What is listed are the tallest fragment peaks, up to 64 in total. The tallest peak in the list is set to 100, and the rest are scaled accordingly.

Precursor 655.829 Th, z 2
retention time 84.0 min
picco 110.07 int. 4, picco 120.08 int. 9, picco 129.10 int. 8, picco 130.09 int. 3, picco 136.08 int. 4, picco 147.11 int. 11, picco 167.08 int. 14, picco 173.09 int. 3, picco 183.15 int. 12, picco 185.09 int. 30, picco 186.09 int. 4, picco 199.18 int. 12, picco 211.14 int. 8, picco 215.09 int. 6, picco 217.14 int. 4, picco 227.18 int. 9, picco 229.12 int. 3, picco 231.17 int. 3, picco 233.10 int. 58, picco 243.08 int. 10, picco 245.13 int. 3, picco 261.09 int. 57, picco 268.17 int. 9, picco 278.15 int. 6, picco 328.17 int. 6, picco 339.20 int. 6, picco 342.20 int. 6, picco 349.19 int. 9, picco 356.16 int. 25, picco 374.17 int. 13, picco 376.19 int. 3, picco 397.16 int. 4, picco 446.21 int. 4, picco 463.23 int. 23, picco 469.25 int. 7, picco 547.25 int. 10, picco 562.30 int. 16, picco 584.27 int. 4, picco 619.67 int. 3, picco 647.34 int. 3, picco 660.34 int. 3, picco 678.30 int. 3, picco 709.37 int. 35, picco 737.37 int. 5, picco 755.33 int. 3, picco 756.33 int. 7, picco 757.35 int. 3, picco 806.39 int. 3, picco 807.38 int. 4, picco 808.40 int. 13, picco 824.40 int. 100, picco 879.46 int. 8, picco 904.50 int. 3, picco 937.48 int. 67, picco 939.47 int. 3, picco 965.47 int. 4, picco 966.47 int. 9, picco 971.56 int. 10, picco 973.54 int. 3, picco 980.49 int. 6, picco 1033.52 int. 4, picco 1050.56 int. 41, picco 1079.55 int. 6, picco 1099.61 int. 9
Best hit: EMLLDFVNAMK
Est. probability: 99%
Other contenders: none in contention
Modified residues: none; Calculated monoisotopic mass: 1309.6410 Da; Cleavages seen: 9 of 10; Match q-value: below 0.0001; Source protein: Leiomodin-3 (Lmod3, E9QA62); Residues: 280-290; Organism: Mus musculus; Measured neutral mass: 1309.643 Da
Annotated peaks: 120.08 -> immonium F | 129.10 -> y1-H2O | 130.09 -> y1-NH3 | 147.11 -> y1 | 186.09 -> int(NA) | 199.18 -> int(LL-CO) | 217.14 -> int(ML-CO) | 227.18 -> int(LL) | 229.12 -> int(LD) | 233.10 -> a2 | 243.08 -> b2-H2O | 245.13 -> int(ML) | 261.09 -> b2 | 278.15 -> y2 | 342.20 -> int(LLD) | 349.19 -> y3 | 356.16 -> b3-H2O | 374.17 -> b3 | 376.19 -> int(LDF) | 463.23 -> y4 | 562.30 -> y5 | 584.27 -> b5-H2O | 709.37 -> y6 | 806.39 -> y7-H2O | 824.40 -> y7 | 937.48 -> y8 | 1050.56 -> y9

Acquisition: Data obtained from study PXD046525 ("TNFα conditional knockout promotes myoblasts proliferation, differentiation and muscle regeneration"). Sample origin: Mus musculus. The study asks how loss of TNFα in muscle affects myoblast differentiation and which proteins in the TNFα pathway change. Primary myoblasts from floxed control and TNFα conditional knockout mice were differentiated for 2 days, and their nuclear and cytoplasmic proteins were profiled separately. Sample details: material: primary myoblasts; genotype: floxed control (Tnf flox); time: 2 days differentiation; extract: nuclear protein fraction. Digestion protease: trypsin. Measured on Orbitrap Exploris 480 (HCD).